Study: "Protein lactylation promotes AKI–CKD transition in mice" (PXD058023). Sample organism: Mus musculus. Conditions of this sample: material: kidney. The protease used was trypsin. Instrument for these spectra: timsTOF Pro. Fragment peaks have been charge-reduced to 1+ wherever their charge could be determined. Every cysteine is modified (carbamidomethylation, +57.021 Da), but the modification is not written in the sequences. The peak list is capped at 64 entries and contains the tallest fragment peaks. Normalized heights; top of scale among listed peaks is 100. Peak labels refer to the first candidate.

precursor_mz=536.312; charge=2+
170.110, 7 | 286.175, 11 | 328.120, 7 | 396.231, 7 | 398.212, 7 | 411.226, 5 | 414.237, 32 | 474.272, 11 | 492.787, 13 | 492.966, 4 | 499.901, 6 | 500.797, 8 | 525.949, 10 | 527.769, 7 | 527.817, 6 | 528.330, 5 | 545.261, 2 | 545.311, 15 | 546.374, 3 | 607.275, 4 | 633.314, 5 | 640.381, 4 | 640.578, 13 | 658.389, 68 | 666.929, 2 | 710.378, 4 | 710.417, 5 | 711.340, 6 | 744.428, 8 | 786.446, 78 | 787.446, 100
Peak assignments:
y4 474.272
y5 +A 545.311
y6 +I 658.389
y7 +Q 786.446
y8 2+ +K(hib) 500.797
b2 +AK(hib) 286.175
b3 +Q 414.237
y6-H2O 640.381
b3-H2O 396.231
b6-NH3 710.378
Matches:
- AK(hib)QIAEAVR [0.90]
Mods: hydroxyisobutyrylation on K2
Share of listed intensity explained: 51%
Bond coverage: 5 of 8
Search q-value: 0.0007
Protein: Mitofusin-2 (Mfn2, Q80U63)
Residues whose order the peaks leave open: E6-R9